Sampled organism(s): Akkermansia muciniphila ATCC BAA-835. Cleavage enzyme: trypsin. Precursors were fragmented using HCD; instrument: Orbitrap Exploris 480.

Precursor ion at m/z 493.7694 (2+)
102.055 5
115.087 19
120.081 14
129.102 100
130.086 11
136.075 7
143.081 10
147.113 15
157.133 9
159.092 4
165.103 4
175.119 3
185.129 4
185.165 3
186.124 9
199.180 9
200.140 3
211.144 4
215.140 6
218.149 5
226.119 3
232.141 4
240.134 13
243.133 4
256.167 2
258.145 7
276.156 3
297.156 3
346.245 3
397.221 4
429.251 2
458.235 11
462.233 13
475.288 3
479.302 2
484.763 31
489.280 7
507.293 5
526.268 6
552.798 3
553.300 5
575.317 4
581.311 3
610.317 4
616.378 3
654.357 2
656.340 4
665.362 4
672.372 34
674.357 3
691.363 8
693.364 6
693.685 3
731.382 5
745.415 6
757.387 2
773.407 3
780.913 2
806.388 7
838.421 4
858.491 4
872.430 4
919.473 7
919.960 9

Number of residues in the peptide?
A total of 8 residues.

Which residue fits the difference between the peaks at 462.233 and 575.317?
The gap comes to 113.084. The residue that fits is leucine or isoleucine (L/I), residue mass 113.084.

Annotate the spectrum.
147.113: y1
276.156: y2
462.233: y3
575.317: y4
672.372: y5
429.251: y7(2+)
129.102: y1-H2O
130.086: y1-NH3
258.145: y2-H2O
654.357: y5-H2O
297.156: b3-H2O
507.293: b5-H2O
693.364: b6-H2O
102.055: a1
484.763: parent-H2O(2+)
397.221: int. PIW
526.268: int. PIWE
159.092: Imm-W

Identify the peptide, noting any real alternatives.
- EGKPIWEK (99%)

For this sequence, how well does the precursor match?
Compared with the calculated m/z (493.7689), the error amounts to +1.0 ppm.

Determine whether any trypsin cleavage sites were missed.
Missed cleavages: none.

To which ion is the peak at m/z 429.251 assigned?
Identity of m/z 429.251: y7(2+) - the last 7 residues (GKPIWEK), charge 2+.